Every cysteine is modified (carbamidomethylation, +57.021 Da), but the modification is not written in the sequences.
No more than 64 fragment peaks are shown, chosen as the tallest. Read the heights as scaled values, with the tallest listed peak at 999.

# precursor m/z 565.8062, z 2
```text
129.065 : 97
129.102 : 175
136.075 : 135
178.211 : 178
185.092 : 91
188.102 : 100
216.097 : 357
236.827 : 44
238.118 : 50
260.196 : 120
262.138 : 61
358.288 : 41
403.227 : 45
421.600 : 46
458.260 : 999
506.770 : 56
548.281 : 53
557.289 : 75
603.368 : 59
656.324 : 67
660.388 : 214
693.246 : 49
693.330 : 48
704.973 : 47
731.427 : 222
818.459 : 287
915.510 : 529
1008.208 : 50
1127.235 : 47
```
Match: TNPSAGTIELK, probability 99%
PTMs: none; Chemical formula: C48H83N13O18; Precursor mass error: -0.0 ppm; Intensity explained: 78%; Bonds covered: 6 of 10; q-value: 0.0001; From protein: DUF2993 domain-containing protein (MSMEI_0901, I7G2Q9); Position in protein: 211-221; Taxon: Mycolicibacterium smegmatis; Measured neutral mass: 1129.598 Da; Residues whose order the peaks leave open: T1-N2, T7-E9, L10-K11
Annotated peaks:
260.196  y2
603.368  y5
660.388  y6
731.427  y7
818.459  y8
915.510  y9
458.260  y9^2+
216.097  b2
129.102  y1-H2O
506.770  y10-NH3^2+
188.102  a2
557.289  parent-NH3^2+
129.065  int. AG
185.092  int. PS

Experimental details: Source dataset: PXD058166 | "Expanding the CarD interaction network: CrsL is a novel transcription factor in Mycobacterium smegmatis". Organism of origin: Mycolicibacterium smegmatis. Sample details: material: cells; genotype: ApeB-FLAG; treatment: anhydrotetracycline induction; dose: 10 ng/mL anhydrotetracycline; time: stationary phase (24 h); medium: Middlebrook 7H9 with 0.2% glycerol and 0.05% Tween 80; extract: anti-FLAG immunoprecipitation eluate. Peptides were generated by digestion with trypsin. MS instrument: Orbitrap Fusion Lumos | fragmentation: HCD.